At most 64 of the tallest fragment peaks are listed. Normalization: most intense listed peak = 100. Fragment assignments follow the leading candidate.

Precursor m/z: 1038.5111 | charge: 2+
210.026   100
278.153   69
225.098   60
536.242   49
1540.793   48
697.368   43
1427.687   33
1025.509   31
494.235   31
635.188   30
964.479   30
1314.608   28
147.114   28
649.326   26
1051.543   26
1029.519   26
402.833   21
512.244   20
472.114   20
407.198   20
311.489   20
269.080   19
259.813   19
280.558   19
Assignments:
- 147.114: y1 +K
- 278.153: y2 +M
- 407.198: y3 +E
- 536.242: y4 +E
- 649.326: y5 +I
- 964.479: y8 +MAL
- 225.098: b2 +HS
- 512.244: b5 +SSL
- 697.368: b7 +GK
- 1025.509: b10 +VND
- 1314.608: b13 +SMA
- 1427.687: b14 +L
- 1540.793: b15 +I
- 494.235: b5-18
- 1029.519: precursor-18^2+
Leading candidate: HSSSLGKVNDSMALIEEMK
Match probability: 99%
Mods: none; Error: +2.4 ppm; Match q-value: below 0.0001; Observed mass: 2075.008 Da

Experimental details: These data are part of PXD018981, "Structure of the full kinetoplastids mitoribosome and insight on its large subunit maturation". Species listed for the study: Leishmania tarentolae and Trypanosoma cruzi cruzi. Enzymatic digestion was performed using trypsin. The peptide ions were fragmented by HCD; the mass spectrometer was Q Exactive.